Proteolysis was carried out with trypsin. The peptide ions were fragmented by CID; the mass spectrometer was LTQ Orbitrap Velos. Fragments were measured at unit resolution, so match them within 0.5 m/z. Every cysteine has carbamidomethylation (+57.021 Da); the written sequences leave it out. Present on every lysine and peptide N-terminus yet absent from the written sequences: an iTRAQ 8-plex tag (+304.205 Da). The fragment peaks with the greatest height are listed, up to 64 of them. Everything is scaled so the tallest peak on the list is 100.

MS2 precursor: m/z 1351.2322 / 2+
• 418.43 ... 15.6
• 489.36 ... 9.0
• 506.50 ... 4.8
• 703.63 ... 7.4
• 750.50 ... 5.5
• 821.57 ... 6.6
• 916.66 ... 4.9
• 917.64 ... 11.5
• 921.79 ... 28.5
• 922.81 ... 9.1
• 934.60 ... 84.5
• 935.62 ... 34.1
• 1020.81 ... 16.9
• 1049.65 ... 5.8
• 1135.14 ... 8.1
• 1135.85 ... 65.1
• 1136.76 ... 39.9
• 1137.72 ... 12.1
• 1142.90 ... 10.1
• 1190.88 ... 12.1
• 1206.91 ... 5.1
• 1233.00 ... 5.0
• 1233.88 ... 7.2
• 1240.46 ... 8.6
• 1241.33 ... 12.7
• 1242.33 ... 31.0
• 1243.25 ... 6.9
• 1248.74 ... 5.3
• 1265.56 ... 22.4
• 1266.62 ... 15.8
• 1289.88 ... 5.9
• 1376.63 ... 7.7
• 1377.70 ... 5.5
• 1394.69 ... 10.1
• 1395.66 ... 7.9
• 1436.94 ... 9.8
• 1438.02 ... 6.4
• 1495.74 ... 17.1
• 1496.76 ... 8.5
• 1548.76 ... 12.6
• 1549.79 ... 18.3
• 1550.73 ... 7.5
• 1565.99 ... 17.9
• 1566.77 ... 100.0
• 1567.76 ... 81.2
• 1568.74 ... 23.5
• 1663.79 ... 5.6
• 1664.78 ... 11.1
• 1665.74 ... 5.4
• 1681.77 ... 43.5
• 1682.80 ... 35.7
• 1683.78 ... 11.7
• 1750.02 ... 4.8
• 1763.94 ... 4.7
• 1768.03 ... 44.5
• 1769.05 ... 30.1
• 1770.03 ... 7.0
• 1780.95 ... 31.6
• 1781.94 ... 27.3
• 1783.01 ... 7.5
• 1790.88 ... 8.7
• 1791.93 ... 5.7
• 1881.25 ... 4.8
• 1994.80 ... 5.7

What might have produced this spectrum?
LAKVDATEESDLAQQYGVR
Confidence: 0.99

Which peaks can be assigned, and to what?
1566.77 (y14), 934.60 (y8), 1567.76 (y14 isotope), 1135.85 (b5), 1768.03 (b11), 1681.77 (y15), 1682.80 (y15 isotope), 935.62 (y8 isotope), 1780.95 (y16), 1769.05 (b11 isotope), 921.79 (b3), 1781.94 (y16 isotope), 1265.56 (y11), 1549.79 (y14-NH3), 1565.99 (b9), 1495.74 (y13), 1020.81 (b4), 1266.62 (y11 isotope), 418.43 (b1), 1548.76 (y14-H2O), 917.64 (y8-NH3), 1664.78 (y15-NH3), 1142.90 (y18++), 1394.69 (y12), 1436.94 (b8), 922.81 (b3 isotope), 489.36 (b2), 1496.76 (y13 isotope), 1395.66 (y12 isotope), 1376.63 (y12-H2O), 1550.73 (y14-NH3 isotope), 821.57 (y7), 1438.02 (b8 isotope), 1289.88 (b7-H2O), 1049.65 (y9), 1663.79 (y15-H2O), 750.50 (y6), 1665.74 (y15-NH3 isotope), 1248.74 (y11-NH3), 1206.91 (b6), 916.66 (y8-H2O), 1881.25 (b12), 1750.02 (b11-H2O), 1763.94 (y16-NH3)